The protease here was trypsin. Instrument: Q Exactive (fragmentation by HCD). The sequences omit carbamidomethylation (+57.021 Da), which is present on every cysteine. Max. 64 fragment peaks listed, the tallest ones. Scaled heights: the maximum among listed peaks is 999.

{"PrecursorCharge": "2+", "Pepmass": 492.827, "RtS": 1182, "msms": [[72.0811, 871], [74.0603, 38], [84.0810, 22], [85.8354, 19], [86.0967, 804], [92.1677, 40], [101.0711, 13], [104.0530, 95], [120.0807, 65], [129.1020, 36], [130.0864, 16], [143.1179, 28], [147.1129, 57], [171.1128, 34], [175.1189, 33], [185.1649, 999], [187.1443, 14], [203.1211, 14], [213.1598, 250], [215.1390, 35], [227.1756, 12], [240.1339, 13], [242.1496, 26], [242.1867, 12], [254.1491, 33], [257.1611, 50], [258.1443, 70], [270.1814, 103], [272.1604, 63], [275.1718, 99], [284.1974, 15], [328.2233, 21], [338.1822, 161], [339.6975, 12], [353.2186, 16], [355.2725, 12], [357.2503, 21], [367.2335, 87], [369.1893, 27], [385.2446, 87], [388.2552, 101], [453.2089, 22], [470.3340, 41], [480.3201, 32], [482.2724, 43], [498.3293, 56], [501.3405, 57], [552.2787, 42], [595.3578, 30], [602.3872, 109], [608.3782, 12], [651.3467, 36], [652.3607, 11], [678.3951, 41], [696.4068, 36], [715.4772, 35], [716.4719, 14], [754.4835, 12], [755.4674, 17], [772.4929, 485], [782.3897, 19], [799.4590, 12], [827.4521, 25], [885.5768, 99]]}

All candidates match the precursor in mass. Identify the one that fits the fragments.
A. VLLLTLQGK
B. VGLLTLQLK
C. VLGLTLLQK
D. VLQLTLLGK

C; VLGLTLLQK.

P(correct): 0.99
Peak annotations: imm V at 72.0811; imm T at 74.0603; imm K-NH3 at 84.0810; imm L/I at 86.0967; imm Q at 101.0711; y1-H2O at 129.1020; y1-NH3 at 130.0864; LG-CO internal at 143.1179; y1 at 147.1129; LG internal at 171.1128; a2 at 185.1649; LT-CO internal at 187.1443; b2 at 213.1598; LT internal at 215.1390; LL internal at 227.1756; LQ internal at 242.1496; a3 at 242.1867; GLT-H2O internal at 254.1491; y2-H2O at 257.1611; y2-NH3 at 258.1443; b3 at 270.1814; GLT internal at 272.1604; y2 at 275.1718; LGL internal at 284.1974; LTL internal at 328.2233; LGLT internal at 385.2446; y3 at 388.2552; y4 at 501.3405; y5 at 602.3872; y6 at 715.4772; y7-H2O at 754.4835; y7-NH3 at 755.4674; y7 at 772.4929; y8 at 885.5768